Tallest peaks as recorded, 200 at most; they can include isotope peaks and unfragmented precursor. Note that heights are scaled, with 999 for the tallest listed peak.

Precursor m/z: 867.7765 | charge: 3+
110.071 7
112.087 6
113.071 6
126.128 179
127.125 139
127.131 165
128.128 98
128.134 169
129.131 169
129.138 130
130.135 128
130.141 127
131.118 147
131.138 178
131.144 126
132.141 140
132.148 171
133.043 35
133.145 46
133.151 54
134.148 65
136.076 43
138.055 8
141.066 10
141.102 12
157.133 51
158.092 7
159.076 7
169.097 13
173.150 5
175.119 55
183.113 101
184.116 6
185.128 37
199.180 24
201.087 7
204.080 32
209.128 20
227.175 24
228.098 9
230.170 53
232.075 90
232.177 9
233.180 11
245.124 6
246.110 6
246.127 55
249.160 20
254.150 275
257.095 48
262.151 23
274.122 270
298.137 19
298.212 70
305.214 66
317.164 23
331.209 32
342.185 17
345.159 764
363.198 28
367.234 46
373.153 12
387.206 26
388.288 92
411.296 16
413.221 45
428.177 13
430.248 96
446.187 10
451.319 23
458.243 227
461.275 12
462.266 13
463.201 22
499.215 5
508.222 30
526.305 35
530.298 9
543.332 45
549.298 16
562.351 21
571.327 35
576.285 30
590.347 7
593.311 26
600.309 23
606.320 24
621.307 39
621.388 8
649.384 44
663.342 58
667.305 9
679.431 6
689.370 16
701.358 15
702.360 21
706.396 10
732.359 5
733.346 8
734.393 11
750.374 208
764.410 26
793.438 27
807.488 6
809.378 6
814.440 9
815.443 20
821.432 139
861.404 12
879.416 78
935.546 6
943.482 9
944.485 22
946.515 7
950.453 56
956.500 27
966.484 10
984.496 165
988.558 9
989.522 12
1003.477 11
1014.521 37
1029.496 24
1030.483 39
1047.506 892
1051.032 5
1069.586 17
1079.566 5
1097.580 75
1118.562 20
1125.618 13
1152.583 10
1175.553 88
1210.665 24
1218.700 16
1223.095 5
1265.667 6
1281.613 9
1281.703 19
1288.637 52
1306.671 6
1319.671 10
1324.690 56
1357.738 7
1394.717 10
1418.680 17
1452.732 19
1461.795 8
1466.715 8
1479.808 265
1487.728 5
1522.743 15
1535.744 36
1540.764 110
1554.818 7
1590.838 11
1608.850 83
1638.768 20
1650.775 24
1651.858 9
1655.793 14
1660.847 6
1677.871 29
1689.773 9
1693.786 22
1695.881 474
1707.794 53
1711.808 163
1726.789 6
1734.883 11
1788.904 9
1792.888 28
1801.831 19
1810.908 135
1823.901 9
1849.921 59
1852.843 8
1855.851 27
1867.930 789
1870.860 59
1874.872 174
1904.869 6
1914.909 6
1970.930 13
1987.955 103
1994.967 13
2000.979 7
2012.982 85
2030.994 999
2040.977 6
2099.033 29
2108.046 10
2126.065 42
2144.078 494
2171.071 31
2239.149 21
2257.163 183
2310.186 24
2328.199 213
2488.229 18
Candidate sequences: {"LC[Carbamidomethyl]ALLYGDSEK[TMTpro]PAESGGSVTSR": "99%"}
Monoisotopic mass: 2600.3077 Da
Error: -0.0 ppm
Explained intensity: 74%
Cleavages seen: 21 of 21
Protein match: Glutamate decarboxylase 2 (Gad2, Q05683)
Residues: 44-65
Organism: Rattus norvegicus
Order not shown by the fragments: none
Fragment ions:
| m/z | ion |
|---|---|
| 175.12 | y1 |
| 262.15 | y2 |
| 363.20 | y3 |
| 462.27 | y4 |
| 549.30 | y5 |
| 606.32 | y6 |
| 663.34 | y7 |
| 750.37 | y8 |
| 879.42 | y9 |
| 950.45 | y10 |
| 1047.51 | y11 |
| 1479.81 | y12 |
| 1608.85 | y13 |
| 1695.88 | y14 |
| 1810.91 | y15 |
| 1867.93 | y16 |
| 2030.99 | y17 |
| 2144.08 | y18 |
| 2257.16 | y19 |
| 2328.20 | y20 |
| 2488.23 | y21 |
| 274.12 | b2 |
| 345.16 | b3 |
| 458.24 | b4 |
| 571.33 | b5 |
| 734.39 | b6 |
| 1554.82 | b11 |
| 1651.86 | b12 |
| 158.09 | y1-NH3 |
| 245.12 | y2-NH3 |
| 732.36 | y8-H2O |
| 733.35 | y8-NH3 |
| 861.40 | y9-H2O |
| 1029.50 | y11-H2O |
| 1030.48 | y11-NH3 |
| 1461.80 | y12-H2O |
| 1590.84 | y13-H2O |
| 1677.87 | y14-H2O |
| 1792.89 | y15-H2O |
| 1849.92 | y16-H2O |
| 2012.98 | y17-H2O |
| 2126.07 | y18-H2O |
| 2310.19 | y20-H2O |
| 246.13 | a2 |
| 317.16 | a3 |
| 430.25 | a4 |
| 543.33 | a5 |
| 706.40 | a6 |
| 141.10 | internal PA-CO |
| 157.13 | internal AL-CO |
| 169.10 | internal PA |
| 185.13 | internal AL |
| 199.18 | internal LL-CO |
| 201.09 | internal AE |
| 204.08 | internal C[Carbamidomethyl]A-CO |
| 227.18 | internal LL |
| 232.08 | internal C[Carbamidomethyl]A |
| 298.21 | internal ALL |
| 461.28 | internal ALLY |
| 499.22 | internal PAESGG |
| 562.35 | internal EK[TMTpro] |
| 649.38 | internal SEK[TMTpro] |
| 764.41 | internal DSEK[TMTpro] |
| 112.09 | imm. R-NH3 |
| 133.04 | imm. C(cam) |
| 136.08 | imm. Y |
| 305.21 | cleaved tag |
| 126.13 | tag reporter |
| 127.13 | tag reporter |
| 127.13 | tag reporter |
| 128.13 | tag reporter |
| 128.13 | tag reporter |
| 129.13 | tag reporter |
| 129.14 | tag reporter |
| 130.14 | tag reporter |
| 130.14 | tag reporter |
| 131.14 | tag reporter |
| 131.14 | tag reporter |
| 132.14 | tag reporter |
| 132.15 | tag reporter |
| 133.15 | tag reporter |
| 133.15 | tag reporter |
| 134.15 | tag reporter |

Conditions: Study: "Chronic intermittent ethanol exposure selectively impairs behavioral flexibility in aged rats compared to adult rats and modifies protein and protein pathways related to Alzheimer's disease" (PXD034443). The sample material stems from Rattus norvegicus. Digestion of the proteins employed trypsin. Tandem mass spectra were obtained on Q Exactive HF.